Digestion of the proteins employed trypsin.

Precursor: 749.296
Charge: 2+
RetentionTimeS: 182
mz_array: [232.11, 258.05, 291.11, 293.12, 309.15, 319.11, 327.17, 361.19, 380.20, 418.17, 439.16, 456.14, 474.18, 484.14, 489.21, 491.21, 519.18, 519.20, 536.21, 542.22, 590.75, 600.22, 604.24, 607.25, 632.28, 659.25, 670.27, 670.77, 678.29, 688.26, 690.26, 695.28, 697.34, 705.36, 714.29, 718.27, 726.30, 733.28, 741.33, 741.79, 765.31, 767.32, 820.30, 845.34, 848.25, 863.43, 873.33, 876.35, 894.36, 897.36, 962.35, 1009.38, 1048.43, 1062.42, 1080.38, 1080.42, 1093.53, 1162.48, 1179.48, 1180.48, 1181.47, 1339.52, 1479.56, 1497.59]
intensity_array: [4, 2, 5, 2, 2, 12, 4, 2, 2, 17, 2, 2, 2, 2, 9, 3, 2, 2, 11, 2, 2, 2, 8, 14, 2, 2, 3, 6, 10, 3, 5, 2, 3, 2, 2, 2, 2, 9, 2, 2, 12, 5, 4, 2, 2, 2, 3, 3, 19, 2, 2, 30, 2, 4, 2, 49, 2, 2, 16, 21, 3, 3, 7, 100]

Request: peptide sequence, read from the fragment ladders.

Precursor m/z = 749.296, charge = 2+, neutral mass = 1496.577 Da.

Reading the y ions from the C-terminus, with water plus a proton (19.018) as the start:
y? 536.21: +517.19 = a gap, not read here
y? 607.25: +71.04 = A
y? 678.29: +71.04 = A
y? 765.31: +87.02 = S
y? 894.36: +129.05 = E
y? 1009.38: +115.02 = D
y? 1080.42: +71.04 = A
y? 1179.48: +99.06 = V
y? 1339.52: +160.04 = C(+57.02)
From the last y ion up to MH+: 158.06 = T with the terminal +57.02

Series: b; read from: N-terminus; start: a proton (1.007):
b? 319.11: +318.10 = a gap, not read here
b? 418.17: +99.06 = V
b? 489.21: +71.04 = A
b? 604.24: +115.03 = D
b? 733.28: +129.04 = E
b? 820.30: +87.02 = S

What the steps support is [Carbamidomethyl]-TC[Carbamidomethyl]VADESAA<517.19>; they leave the rest open.

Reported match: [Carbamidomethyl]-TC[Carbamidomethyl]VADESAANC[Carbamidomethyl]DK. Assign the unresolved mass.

NC[Carbamidomethyl]DK weighs 517.195, for the gap of 517.19.
Calculated mass 1496.587 Da; observed 1496.577 Da.

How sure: high
Assigned peaks:
mz,ion
536.21,y4
607.25,y5
678.29,y6
765.31,y7
894.36,y8
1009.38,y9
1080.42,y10
1179.48,y11
1339.52,y12
670.27,y12²⁺
319.11,b2
418.17,b3
489.21,b4
604.24,b5
733.28,b6
820.30,b7
876.35,y8-H2O
1062.42,y10-H2O
1162.48,y11-NH3
873.33,b8-H2O
291.11,a2
1497.59,p
1180.48,y11 13C